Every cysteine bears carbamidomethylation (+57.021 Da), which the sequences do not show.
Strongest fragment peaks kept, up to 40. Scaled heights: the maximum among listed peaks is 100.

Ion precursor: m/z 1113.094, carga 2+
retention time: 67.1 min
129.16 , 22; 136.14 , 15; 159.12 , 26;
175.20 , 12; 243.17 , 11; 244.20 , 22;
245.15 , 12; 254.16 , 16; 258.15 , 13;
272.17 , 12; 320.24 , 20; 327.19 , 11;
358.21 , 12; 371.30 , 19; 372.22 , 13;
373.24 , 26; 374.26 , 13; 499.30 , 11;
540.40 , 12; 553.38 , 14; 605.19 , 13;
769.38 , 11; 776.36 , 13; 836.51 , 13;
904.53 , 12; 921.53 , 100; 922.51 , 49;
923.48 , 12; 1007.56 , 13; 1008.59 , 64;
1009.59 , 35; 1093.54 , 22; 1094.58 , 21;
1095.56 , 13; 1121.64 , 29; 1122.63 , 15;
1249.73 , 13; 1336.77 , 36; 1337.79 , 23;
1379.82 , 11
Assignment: YGVVLDEISQLSPPEVQPVR - 99%
Modified residues: none; Calculated mass: 2224.1739 Da; Bonds covered: 10 of 19; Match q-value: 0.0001; Source protein: Coatomer subunit epsilon (A0A913X3R3); Taxon: Exaiptasia diaphana; Stretches of unproven order: Y1-V3, V4-E7, P13-V16, P18-V19
Annotated peaks:
- y1, 175.20
- b3, 320.24
- y3, 371.30
- y4, 499.30
- b7, 776.36
- y8, 921.53
- y8 iso1, 922.51
- y9, 1008.59
- y9 iso1, 1009.59
- y10, 1121.64
- y10 iso1, 1122.63
- y11, 1249.73
- y12, 1336.77
- y12 iso1, 1337.79

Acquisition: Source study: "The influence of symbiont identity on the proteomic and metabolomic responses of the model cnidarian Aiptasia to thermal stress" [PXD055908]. The sample comes from Exaiptasia diaphana. Host fraction separated from symbionts by centrifugation, freeze-dried; proteins from metabolite-extraction pellet by filter-aided prep (SDC, reduction, alkylation, trypsin), C18 desalting; nanoLC C18 gradient, Orbitrap Fusion Lumos DDA top-20 HCD, ion-trap MS2. The sample: material: host tissue fraction (symbionts removed). Protease used: trypsin. Recorded with HCD fragmentation (instrument: Orbitrap Fusion Lumos). Low-resolution MS/MS; allow 0.5 m/z on fragment masses.